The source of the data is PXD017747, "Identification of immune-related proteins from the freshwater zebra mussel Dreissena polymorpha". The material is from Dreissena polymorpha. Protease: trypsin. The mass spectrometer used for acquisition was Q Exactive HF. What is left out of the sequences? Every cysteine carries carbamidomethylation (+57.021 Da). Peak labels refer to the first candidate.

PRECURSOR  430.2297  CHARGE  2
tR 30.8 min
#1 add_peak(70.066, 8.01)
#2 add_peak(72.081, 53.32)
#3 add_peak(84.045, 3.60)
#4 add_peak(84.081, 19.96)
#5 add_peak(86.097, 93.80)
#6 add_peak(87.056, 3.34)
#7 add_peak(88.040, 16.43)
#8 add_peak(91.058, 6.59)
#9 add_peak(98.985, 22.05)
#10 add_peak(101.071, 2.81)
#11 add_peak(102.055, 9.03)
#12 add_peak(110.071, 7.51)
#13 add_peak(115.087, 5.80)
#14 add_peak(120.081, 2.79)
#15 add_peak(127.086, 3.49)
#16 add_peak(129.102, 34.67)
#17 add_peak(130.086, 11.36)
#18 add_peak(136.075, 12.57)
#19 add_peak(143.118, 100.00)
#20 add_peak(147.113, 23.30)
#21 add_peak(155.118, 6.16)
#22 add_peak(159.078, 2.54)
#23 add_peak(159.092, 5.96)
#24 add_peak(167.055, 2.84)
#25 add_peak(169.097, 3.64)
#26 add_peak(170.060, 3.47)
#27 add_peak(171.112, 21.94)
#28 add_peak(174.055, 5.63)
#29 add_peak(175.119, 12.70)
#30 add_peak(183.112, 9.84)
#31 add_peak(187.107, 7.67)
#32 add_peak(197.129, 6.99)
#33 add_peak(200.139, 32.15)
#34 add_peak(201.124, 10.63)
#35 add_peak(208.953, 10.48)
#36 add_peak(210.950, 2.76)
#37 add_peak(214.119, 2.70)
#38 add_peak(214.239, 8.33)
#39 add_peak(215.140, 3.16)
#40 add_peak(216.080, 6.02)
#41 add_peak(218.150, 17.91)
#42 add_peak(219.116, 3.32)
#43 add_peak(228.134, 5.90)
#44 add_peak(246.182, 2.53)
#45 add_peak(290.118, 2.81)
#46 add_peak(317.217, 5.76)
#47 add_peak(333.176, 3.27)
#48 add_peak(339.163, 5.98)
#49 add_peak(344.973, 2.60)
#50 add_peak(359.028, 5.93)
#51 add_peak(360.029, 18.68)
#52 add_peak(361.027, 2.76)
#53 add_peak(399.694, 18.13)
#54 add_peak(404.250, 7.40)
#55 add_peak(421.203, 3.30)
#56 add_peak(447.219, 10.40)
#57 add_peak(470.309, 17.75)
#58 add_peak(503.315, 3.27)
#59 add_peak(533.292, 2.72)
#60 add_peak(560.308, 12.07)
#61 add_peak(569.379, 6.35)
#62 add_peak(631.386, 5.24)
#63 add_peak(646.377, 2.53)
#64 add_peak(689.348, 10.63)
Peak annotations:
  147.11 y1
  218.15 y2
  333.18 y3
  560.31 y5
  689.35 y6
  171.11 b2
  129.10 y1-H2O
  130.09 y1-NH3
  200.14 y2-H2O
  201.12 y2-NH3
  143.12 a2
  84.05 Imm-E-H2O
  84.08 Imm-K-NH3
  86.10 Imm-L/I
  87.06 Imm-N
  88.04 Imm-D
  102.06 Imm-E
Best candidate: LGENLDAK (95%)
PTMs: none | Elemental formula: C36H62N10O14 | Calculated monoisotopic mass: 858.4447 Da | Precursor mass error: +0.2 ppm | Share of listed intensity explained: 54% | Bonds covered: 5 of 7 | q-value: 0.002 | Source protein: RNA-directed DNA polymerase (DPMN_059947, A0A9D4HFI4) | Measured neutral mass: 858.445 Da